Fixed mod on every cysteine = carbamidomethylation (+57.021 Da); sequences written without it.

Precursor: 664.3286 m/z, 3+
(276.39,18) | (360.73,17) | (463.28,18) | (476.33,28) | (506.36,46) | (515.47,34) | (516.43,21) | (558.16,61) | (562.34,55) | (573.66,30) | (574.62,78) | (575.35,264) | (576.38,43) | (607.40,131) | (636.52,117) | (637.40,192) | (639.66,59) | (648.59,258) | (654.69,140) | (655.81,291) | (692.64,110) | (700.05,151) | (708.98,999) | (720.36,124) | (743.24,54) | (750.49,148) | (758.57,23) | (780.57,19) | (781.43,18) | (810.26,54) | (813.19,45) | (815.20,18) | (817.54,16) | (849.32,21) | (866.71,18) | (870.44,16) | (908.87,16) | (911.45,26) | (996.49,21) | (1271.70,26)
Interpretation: VDFNVPLNESGVITDDTR
Probability: 90%
PTMs: none | Calculated monoisotopic mass: 1989.9643 Da | Precursor mass error: -0.2 ppm | Share of listed intensity explained: 51% | Backbone bonds with an ion: 5 of 17 | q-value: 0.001 | From protein: Phosphoglycerate kinase (pgk, B1XNQ1) | Protein positions: 23-40 | Measured neutral mass: 1989.964 Da
Interpreted peaks:
(276.39,18) = ? | (360.73,17) = ? | (463.28,18) = ? | (476.33,28) = b4 | (506.36,46) = y4 | (515.47,34) = ? | (516.43,21) = ? | (558.16,61) = ? | (562.34,55) = ? | (573.66,30) = ? | (574.62,78) = ? | (575.35,264) = b5 | (576.38,43) = b5 isotope | (607.40,131) = y5 | (636.52,117) = b12^2+ | (637.40,192) = ? | (639.66,59) = ? | (648.59,258) = ? | (654.69,140) = ? | (655.81,291) = ? | (692.64,110) = ? | (700.05,151) = y13-H2O^2+ | (708.98,999) = y13^2+ | (720.36,124) = y6 | (743.24,54) = ? | (750.49,148) = ? | (758.57,23) = y14^2+ | (780.57,19) = ? | (781.43,18) = ? | (810.26,54) = ? | (813.19,45) = ? | (815.20,18) = ? | (817.54,16) = ? | (849.32,21) = ? | (866.71,18) = ? | (870.44,16) = ? | (908.87,16) = ? | (911.45,26) = ? | (996.49,21) = ? | (1271.70,26) = b12

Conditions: Species in the dataset: Synechococcus sp. and Picosynechococcus sp. PCC 7002. Conditions of this sample: strain: PCC 7002; material: cells; medium: A+ medium, 37 °C, continuous light; treatment: biotin-phenol 2.5 mM 30 min then H2O2 10 mM 1 min (APEX2 labelling); extract: streptavidin enrichment of biotinylated proteins, on-bead trypsin digest. The sample was digested using trypsin. Mass spectrometer used: Q Exactive HF-X. Fragments were measured at unit resolution, so match them within 0.5 m/z.